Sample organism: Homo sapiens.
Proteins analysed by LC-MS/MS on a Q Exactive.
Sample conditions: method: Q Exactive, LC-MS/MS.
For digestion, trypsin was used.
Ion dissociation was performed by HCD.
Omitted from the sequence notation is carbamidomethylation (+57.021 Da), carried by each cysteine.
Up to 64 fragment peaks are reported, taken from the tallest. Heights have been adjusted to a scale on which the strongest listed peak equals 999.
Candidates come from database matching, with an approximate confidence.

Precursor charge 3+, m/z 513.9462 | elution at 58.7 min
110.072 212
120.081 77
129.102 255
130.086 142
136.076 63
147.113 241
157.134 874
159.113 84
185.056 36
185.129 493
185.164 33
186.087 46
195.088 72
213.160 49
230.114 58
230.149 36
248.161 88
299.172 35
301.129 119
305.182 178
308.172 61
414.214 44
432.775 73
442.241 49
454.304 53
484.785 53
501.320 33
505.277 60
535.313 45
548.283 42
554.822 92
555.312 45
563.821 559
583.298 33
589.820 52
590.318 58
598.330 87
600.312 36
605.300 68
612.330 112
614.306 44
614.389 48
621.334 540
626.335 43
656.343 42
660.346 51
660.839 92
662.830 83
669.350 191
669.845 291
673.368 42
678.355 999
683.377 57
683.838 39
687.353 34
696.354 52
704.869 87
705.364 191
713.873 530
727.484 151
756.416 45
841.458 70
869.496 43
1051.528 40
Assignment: LANN(deam)GTVLRASHGTK
Certainty: 0.99
Modified residues: deamidation on N4 | Formula: C64H110N22O22 | Calculated monoisotopic mass: 1538.8165 Da | Share of listed intensity explained: 76% | Bond coverage: 13 of 14 | From protein: 5'-nucleotidase domain-containing protein 1 (NT5DC1, Q5TFE4)
Fragment matches: 678.355 y13²⁺, 157.134 a2, 563.821 y11²⁺, 621.334 y12²⁺, 713.873 y14²⁺, 185.129 b2, 669.845 y13-NH3²⁺, 129.102 y1-H2O, 147.113 y1, 110.072 imm H, 669.350 y13-H2O²⁺, 705.364 y14-NH3²⁺, 305.182 y3, 130.086 y1-NH3, 612.330 y12-H2O²⁺, 248.161 y2, 704.869 y14-H2O²⁺, 195.088 internal HG, 484.785 y9²⁺, 442.241 y4, 213.160 internal VL, 186.087 internal AN, 555.312 y11-NH3²⁺, 535.313 y10²⁺, 756.416 y7, 869.496 y8, 230.149 y2-H2O, 600.312 y6, 299.172 b3, 185.164 internal VL-CO